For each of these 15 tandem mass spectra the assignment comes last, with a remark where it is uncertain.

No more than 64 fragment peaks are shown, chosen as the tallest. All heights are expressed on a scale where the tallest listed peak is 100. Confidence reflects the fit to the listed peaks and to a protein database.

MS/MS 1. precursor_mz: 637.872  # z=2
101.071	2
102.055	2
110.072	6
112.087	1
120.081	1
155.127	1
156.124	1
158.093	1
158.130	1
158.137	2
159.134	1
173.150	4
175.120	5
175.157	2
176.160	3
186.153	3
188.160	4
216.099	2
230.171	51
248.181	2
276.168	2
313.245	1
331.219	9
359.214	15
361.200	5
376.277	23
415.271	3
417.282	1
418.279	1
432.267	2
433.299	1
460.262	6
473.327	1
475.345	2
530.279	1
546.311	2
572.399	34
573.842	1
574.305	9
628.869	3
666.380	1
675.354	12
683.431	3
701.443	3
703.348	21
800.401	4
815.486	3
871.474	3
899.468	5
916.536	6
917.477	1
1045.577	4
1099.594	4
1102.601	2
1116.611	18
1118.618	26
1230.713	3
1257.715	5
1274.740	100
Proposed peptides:
* (+229.16)-ETNEPVK(+229.16) (99%)
Elemental formula: C50[13C]8H97N11[15N]2O18 | Explained intensity: 72% | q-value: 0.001 | Protein match: X-ray repair cross-complementing protein 6 (XRCC6, P12956)
Interpreted peaks: 102.06 = E immonium | 230.17 = cleaved tag | 331.22 = a1 | 359.21 = b1 | 376.28 = y1 | 432.27 = a2 | 460.26 = b2 | 475.35 = y2 | 546.31 = a3 | 572.40 = y3 | 574.31 = b3 | 628.87 = p-H2O++ | 675.35 = a4 | 683.43 = y4-H2O | 701.44 = y4 | 703.35 = b4 | 800.40 = b5 | 815.49 = y5 | 871.47 = a6 | 899.47 = b6 | 916.54 = y6 | 1274.74 = p

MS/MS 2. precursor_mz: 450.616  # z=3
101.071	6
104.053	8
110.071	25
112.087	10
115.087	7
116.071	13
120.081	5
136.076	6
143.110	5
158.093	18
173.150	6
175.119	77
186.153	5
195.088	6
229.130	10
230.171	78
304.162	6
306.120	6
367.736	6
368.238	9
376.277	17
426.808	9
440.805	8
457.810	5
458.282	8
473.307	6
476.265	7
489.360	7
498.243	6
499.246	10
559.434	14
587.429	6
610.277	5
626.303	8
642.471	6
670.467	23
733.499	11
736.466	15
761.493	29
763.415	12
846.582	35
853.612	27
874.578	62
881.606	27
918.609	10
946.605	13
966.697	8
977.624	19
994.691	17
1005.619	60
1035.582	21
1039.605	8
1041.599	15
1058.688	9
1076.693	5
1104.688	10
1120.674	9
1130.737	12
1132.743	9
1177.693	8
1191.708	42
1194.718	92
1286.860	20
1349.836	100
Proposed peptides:
* (+229.16)-K(+229.16)SSLMVAR (99%)
Elemental formula: C53[13C]8H110N14[15N]2O15S | Explained intensity: 49% | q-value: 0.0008 | Protein match: A-kinase anchor protein 8-like (AKAP8L, Q9ULX6)
Interpreted peaks: 104.05 = M immonium | 112.09 = R-NH3 immonium | 158.09 = y1-NH3 | 175.12 = y1 | 229.13 = y2-NH3 | 230.17 = cleaved tag | 476.27 = y4 | 559.43 = a1 | 587.43 = b1 | 733.50 = a3 | 761.49 = b3 | 763.42 = y7 | 846.58 = a4 | 874.58 = b4 | 977.62 = a5 | 1005.62 = b5 | 1076.69 = a6 | 1104.69 = b6 | 1349.84 = p

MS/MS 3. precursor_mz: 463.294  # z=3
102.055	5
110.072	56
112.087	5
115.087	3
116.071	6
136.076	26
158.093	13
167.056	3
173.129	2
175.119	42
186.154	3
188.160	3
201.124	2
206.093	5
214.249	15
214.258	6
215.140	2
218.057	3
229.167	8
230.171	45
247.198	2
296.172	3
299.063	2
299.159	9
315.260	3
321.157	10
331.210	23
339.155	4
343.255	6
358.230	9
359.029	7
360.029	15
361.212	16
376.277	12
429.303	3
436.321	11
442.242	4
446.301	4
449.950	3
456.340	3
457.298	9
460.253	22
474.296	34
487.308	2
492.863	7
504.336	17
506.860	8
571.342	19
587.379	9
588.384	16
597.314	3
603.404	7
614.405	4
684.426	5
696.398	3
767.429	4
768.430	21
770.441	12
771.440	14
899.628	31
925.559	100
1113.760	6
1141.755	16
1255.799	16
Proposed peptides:
* (+229.16)-QVNITVQK(+229.16) (90%)
Elemental formula: C56[13C]8H112N14[15N]2O17 | Explained intensity: 16% | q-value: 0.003 | Protein match: Very-long-chain (3R)-3-hydroxyacyl-CoA dehydratase 3 (HACD3, Q9P035)
Interpreted peaks: 230.17 = cleaved tag | 358.23 = b1 | 376.28 = y1 | 429.30 = a2 | 457.30 = b2 | 487.31 = y2-NH3 | 504.34 = y2 | 571.34 = b3 | 603.40 = y3 | 684.43 = b4

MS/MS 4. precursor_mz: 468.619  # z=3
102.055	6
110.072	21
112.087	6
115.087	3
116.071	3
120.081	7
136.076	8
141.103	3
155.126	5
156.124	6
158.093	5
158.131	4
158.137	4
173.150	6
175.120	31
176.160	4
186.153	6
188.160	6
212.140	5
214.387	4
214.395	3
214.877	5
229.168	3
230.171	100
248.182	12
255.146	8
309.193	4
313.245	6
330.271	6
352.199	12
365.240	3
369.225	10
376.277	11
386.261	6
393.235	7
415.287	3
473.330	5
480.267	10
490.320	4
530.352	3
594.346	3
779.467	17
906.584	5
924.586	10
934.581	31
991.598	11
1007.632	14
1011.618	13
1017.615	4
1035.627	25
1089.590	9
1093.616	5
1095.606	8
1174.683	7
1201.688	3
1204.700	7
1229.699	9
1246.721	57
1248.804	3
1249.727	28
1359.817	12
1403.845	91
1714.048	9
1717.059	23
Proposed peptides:
* (+229.16)-YSPK(+229.16)TPPR (99%)
Elemental formula: C59[13C]8H108N14[15N]2O16 | Explained intensity: 51% | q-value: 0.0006
Interpreted peaks: 112.09 = R-NH3 immonium | 136.08 = Y immonium | 158.09 = y1-NH3 | 175.12 = y1 | 230.17 = cleaved tag | 255.15 = y2-NH3 | 352.20 = y3-NH3 | 365.24 = a1 | 369.23 = y3 | 393.24 = b1 | 480.27 = b2 | 906.58 = y6-H2O | 924.59 = y6 | 934.58 = b4 | 1007.63 = a5 | 1011.62 = y7 | 1017.62 = b5-H2O | 1035.63 = b5 | 1403.85 = p

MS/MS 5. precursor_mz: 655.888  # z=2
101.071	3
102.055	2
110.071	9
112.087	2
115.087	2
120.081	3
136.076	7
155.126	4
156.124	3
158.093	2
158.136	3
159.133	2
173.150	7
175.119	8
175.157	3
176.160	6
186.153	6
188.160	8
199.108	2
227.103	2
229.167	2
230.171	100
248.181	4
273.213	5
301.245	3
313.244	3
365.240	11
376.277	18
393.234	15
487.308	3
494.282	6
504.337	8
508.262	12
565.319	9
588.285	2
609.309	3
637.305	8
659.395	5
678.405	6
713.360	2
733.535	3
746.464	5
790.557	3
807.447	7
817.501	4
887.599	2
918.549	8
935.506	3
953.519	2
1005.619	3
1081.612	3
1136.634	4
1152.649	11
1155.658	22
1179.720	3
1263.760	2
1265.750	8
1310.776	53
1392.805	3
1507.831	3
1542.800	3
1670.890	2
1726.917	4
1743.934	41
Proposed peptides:
* (+229.16)-YTALEQK(+229.16) (99%)
Elemental formula: C54[13C]8H101N11[15N]2O17 | Explained intensity: 52% | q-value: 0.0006 | Protein match: Centromere protein F (CENPF, P49454)
Interpreted peaks: 101.07 = Q immonium | 102.06 = E immonium | 136.08 = Y immonium | 230.17 = cleaved tag | 365.24 = a1 | 376.28 = y1 | 393.23 = b1 | 487.31 = y2-NH3 | 494.28 = b2 | 504.34 = y2 | 565.32 = b3 | 678.41 = b4 | 746.46 = y4 | 807.45 = b5 | 817.50 = y5 | 918.55 = y6 | 935.51 = b6 | 1310.78 = p

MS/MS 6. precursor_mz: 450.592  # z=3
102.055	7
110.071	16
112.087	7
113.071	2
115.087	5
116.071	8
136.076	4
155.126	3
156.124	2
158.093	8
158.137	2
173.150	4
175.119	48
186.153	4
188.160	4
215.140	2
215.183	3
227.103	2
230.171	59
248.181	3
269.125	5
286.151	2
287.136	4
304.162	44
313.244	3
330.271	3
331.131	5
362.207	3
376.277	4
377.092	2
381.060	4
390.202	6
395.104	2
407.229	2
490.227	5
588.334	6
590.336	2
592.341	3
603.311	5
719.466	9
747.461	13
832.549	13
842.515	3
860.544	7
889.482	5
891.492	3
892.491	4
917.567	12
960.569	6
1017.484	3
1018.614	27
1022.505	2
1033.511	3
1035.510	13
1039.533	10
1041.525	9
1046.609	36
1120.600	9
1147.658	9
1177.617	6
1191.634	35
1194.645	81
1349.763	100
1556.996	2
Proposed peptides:
* (+229.16)-C(+57.02)K(+229.16)IGEER (99%)
Elemental formula: C51[13C]8H102N14[15N]2O17S | Explained intensity: 59% | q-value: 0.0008 | Protein match: Transcription elongation factor SPT5 (SUPT5H, O00267)
Interpreted peaks: 102.06 = E immonium | 112.09 = R-NH3 immonium | 158.09 = y1-NH3 | 175.12 = y1 | 230.17 = cleaved tag | 286.15 = y2-H2O | 287.14 = y2-NH3 | 304.16 = y2 | 362.21 = a1 | 390.20 = b1 | 490.23 = y4 | 588.33 = b6++ | 603.31 = y5 | 719.47 = a2 | 747.46 = b2 | 832.55 = a3 | 860.54 = b3 | 917.57 = b4 | 960.57 = y6 | 1018.61 = a5 | 1046.61 = b5 | 1349.76 = p

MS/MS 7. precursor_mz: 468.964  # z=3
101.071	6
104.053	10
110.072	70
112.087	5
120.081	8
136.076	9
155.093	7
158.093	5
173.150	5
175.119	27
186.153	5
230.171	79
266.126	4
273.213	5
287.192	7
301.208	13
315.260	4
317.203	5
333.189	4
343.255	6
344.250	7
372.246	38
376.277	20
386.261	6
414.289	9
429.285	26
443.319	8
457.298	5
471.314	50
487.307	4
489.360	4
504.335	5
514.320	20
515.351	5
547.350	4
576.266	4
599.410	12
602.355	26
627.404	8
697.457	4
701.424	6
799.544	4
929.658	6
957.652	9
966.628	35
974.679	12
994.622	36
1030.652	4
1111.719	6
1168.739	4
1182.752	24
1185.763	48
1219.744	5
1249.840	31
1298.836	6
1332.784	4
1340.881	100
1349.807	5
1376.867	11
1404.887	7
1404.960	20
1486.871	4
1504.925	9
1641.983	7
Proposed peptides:
* (+229.16)-GLGGIM(+15.99)VK(+229.16)R (90%)
Elemental formula: C56[13C]8H115N15[15N]2O15S | Explained intensity: 20% | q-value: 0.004 | Protein match: Metastasis-associated protein MTA2 (MTA2, O94776)
Interpreted peaks: 104.05 = M immonium | 112.09 = R-NH3 immonium | 158.09 = y1-NH3 | 175.12 = y1 | 230.17 = cleaved tag | 287.19 = b1 | 457.30 = b3 | 514.32 = b4 | 515.35 = y2-NH3 | 599.41 = a5 | 627.40 = b5 | 1404.89 = p

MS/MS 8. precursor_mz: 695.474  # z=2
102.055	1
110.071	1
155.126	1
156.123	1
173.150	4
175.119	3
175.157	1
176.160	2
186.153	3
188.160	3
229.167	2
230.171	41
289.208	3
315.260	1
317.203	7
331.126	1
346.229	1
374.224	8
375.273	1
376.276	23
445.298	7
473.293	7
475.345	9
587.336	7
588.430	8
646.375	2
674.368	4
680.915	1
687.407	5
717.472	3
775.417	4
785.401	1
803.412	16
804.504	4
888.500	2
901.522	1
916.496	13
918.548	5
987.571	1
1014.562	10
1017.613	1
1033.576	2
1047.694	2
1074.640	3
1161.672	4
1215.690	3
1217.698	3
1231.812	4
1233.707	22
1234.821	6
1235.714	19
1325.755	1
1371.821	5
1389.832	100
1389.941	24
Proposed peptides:
* (+229.16)-LSGLK(+229.16)GK(+229.16) (90%)
Elemental formula: C55[13C]12H119N12[15N]3O15 | Explained intensity: 22% | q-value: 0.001 | Protein match: Leucine--tRNA ligase, cytoplasmic (LARS1, Q9P2J5)
Interpreted peaks: 230.17 = cleaved tag | 315.26 = a1 | 376.28 = y1 | 1047.69 = y6 | 1389.94 = p

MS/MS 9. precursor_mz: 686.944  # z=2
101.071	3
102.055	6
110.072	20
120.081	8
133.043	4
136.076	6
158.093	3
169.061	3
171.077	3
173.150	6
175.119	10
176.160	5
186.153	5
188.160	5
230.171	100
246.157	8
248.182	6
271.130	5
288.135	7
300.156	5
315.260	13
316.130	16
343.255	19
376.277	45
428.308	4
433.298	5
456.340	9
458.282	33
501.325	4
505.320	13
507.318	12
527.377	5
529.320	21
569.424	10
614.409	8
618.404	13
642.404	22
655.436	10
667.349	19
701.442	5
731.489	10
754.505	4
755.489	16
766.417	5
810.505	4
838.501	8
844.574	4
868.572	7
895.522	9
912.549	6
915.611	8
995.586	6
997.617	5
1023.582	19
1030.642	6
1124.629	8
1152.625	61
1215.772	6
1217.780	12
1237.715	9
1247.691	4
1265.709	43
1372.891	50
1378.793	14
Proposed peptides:
* (+229.16)-LDALLLEK(+229.16) (99%)
Elemental formula: C58[13C]8H115N11[15N]2O17 | Explained intensity: 49% | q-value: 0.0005 | Protein match: GRIP and coiled-coil domain-containing protein 2 (GCC2, Q8IWJ2)
Interpreted peaks: 102.06 = E immonium | 230.17 = cleaved tag | 300.16 = internal DAL | 315.26 = a1 | 343.26 = b1 | 376.28 = y1 | 458.28 = b2 | 501.33 = a3 | 505.32 = y2 | 529.32 = b3 | 614.41 = a4 | 618.40 = y3 | 642.40 = b4 | 731.49 = y4 | 755.49 = b5 | 844.57 = y5 | 868.57 = b6 | 915.61 = y6 | 997.62 = b7 | 1030.64 = y7 | 1372.89 = p

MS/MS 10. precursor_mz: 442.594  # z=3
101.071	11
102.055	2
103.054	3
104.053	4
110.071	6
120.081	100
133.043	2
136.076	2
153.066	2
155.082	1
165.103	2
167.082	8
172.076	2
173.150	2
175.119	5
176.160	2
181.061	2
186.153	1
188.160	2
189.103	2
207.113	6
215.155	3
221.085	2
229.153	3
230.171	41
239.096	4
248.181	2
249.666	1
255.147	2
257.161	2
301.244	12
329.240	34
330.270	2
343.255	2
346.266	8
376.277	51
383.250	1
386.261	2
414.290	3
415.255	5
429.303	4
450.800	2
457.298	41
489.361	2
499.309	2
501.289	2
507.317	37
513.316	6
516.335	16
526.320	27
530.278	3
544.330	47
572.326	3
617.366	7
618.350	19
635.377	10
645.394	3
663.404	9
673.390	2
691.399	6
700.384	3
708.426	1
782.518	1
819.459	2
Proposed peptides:
* (+229.16)-VQSFQMK(+229.16) (99%)
Elemental formula: C54[13C]8H102N12[15N]2O15S | Explained intensity: 80% | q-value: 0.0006 | Protein match: Vacuolar protein sorting-associated protein 35 (VPS35, Q96QK1)
Interpreted peaks: 101.07 = Q immonium | 104.05 = M immonium | 120.08 = F immonium | 230.17 = cleaved tag | 301.24 = a1 | 329.24 = b1 | 376.28 = y1 | 429.30 = a2 | 457.30 = b2 | 507.32 = y2 | 516.34 = a3 | 526.32 = b3-H2O | 544.33 = b3 | 617.37 = y3-H2O | 618.35 = y3-NH3 | 635.38 = y3 | 663.40 = a4 | 673.39 = b4-H2O | 691.40 = b4 | 819.46 = b5

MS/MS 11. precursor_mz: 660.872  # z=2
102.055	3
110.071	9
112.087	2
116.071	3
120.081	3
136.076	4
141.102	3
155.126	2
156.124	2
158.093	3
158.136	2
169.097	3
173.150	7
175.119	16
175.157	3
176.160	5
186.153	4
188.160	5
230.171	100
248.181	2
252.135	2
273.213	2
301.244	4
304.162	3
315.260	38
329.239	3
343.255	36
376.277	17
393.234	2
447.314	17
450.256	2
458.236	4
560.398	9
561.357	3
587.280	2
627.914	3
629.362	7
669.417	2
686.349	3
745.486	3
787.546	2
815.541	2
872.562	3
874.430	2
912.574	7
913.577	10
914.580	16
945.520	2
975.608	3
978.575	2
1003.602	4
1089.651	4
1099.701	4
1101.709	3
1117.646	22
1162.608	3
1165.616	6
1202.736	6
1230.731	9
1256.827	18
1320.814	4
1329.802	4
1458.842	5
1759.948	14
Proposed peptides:
* (+229.16)-YFGYGQK(+229.16) (45%)
Interpreted peaks: 120.08 = F immonium | 136.08 = Y immonium | 230.17 = cleaved tag | 376.28 = y1 | 393.23 = b1 | 561.36 = y3

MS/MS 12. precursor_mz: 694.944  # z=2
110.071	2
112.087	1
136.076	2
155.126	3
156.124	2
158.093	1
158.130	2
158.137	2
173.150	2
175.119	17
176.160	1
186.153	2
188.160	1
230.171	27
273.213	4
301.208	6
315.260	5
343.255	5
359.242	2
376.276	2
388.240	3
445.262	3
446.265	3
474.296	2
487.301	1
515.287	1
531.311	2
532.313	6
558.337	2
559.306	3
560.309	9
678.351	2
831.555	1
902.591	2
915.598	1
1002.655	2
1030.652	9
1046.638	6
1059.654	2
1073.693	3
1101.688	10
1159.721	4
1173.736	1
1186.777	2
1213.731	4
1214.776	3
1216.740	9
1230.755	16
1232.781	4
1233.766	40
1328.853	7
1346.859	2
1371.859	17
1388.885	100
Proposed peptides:
* (+229.16)-IMK(+229.16)AQALR (99%)
Elemental formula: C56[13C]8H115N15[15N]2O14S | Explained intensity: 55% | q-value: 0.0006
Interpreted peaks: 112.09 = R-NH3 immonium | 158.09 = y1-NH3 | 175.12 = y1 | 230.17 = cleaved tag | 315.26 = a1 | 343.26 = b1 | 359.24 = y3 | 474.30 = b2 | 487.30 = y4 | 558.34 = y5 | 831.56 = b3 | 902.59 = b4 | 915.60 = y6 | 1002.66 = a5 | 1030.65 = b5 | 1046.64 = y7 | 1073.69 = a6 | 1101.69 = b6 | 1186.78 = a7 | 1214.78 = b7 | 1388.89 = p

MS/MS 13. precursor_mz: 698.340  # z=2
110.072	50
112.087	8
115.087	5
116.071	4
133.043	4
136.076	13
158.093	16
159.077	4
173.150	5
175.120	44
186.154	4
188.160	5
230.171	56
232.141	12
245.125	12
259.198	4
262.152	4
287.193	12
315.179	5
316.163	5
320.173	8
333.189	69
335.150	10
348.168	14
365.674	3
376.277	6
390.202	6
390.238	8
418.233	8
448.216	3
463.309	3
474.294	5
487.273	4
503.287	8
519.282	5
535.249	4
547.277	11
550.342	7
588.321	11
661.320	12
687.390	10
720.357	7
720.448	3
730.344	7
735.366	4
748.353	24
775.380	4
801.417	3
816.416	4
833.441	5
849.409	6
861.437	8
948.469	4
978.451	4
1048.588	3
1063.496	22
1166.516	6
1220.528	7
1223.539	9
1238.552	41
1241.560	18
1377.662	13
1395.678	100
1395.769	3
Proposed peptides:
* (+229.16)-GMENSISDASR (99%)
Elemental formula: C52[13C]4H95N16[15N]O22S | Explained intensity: 60% | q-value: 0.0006 | Protein match: Sickle tail protein homolog (KIAA1217, Q5T5P2)
Interpreted peaks: 112.09 = R-NH3 immonium | 158.09 = y1-NH3 | 175.12 = y1 | 230.17 = cleaved tag | 245.13 = y2-NH3 | 259.20 = a1 | 262.15 = y2 | 287.19 = b1 | 315.18 = y3-H2O | 316.16 = y3-NH3 | 333.19 = y3 | 390.24 = a2 | 418.23 = b2 | 448.22 = y4 | 519.28 = a3 | 535.25 = y5 | 547.28 = b3 | 661.32 = b4 | 720.36 = a5 | 730.34 = b5-H2O | 735.37 = y7 | 748.35 = b5 | 833.44 = a6 | 849.41 = y8 | 861.44 = b6 | 948.47 = b7 | 978.45 = y9 | 1063.50 = b8 | 1395.68 = p

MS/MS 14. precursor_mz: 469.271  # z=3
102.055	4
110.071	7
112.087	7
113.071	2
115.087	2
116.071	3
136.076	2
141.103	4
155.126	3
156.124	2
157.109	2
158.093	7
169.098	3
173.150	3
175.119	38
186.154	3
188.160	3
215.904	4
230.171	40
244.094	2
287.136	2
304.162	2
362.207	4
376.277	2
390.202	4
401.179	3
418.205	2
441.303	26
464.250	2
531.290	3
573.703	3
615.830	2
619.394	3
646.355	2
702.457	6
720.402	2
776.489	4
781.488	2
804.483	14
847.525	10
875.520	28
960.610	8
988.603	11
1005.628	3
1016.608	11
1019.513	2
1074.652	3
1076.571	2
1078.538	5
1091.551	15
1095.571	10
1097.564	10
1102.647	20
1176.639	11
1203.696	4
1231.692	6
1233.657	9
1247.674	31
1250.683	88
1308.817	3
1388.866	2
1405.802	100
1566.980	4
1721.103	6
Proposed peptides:
* (+229.16)-C(+57.02)GK(+229.16)ALNER (99%)
Elemental formula: C53[13C]8H106N16[15N]2O17S | Explained intensity: 53% | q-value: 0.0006 | Protein match: Glucose-6-phosphate 1-dehydrogenase (G6PD, P11413)
Interpreted peaks: 102.06 = E immonium | 112.09 = R-NH3 immonium | 157.11 = y1-H2O | 158.09 = y1-NH3 | 175.12 = y1 | 230.17 = cleaved tag | 287.14 = y2-NH3 | 304.16 = y2 | 362.21 = a1 | 390.20 = b1 | 401.18 = y3-NH3 | 418.21 = y3 | 531.29 = y4 | 776.49 = a3 | 804.48 = b3 | 847.53 = a4 | 875.52 = b4 | 960.61 = a5 | 988.60 = b5 | 1016.61 = y7 | 1074.65 = a6 | 1102.65 = b6 | 1203.70 = a7 | 1231.69 = b7 | 1405.80 = p

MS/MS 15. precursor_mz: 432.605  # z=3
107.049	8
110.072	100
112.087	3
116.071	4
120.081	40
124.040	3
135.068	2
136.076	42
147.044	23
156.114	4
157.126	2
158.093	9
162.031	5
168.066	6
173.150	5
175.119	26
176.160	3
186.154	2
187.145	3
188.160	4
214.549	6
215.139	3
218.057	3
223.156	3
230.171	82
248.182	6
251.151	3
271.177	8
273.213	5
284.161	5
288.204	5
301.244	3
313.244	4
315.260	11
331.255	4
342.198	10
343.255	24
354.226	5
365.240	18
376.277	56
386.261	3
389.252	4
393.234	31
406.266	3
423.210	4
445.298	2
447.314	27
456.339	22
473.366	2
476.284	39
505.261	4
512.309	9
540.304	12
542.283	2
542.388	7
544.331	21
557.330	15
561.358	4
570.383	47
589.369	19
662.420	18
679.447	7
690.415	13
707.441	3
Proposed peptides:
* (+229.16)-ILNHLSTLR (99%)
Elemental formula: C55[13C]4H103N16[15N]O15 | Explained intensity: 49% | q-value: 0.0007 | Protein match: Tripartite motif-containing protein 26 (TRIM26, Q12899)
Interpreted peaks: 110.07 = H immonium | 112.09 = R-NH3 immonium | 158.09 = y1-NH3 | 175.12 = y1 | 230.17 = cleaved tag | 271.18 = y2-NH3 | 288.20 = y2 | 315.26 = a1 | 343.26 = b1 | 354.23 = b4++ | 389.25 = y3 | 456.34 = b2 | 476.28 = y4 | 542.39 = a3 | 570.38 = b3 | 589.37 = y5 | 679.45 = a4 | 690.42 = b4-NH3 | 707.44 = b4

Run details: Material from Homo sapiens was analysed. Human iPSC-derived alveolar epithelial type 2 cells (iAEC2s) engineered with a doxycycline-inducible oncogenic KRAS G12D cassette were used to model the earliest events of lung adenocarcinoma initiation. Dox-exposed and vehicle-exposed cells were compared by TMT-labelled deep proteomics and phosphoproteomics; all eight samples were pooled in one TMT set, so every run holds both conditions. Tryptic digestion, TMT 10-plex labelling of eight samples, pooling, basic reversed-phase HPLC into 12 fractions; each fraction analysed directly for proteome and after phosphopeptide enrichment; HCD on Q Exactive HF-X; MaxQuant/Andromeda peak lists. Enzyme used for proteolysis: trypsin. Instrument of acquisition: Q Exactive HF-X. Charge deconvolution was applied to those fragments whose charge was readable.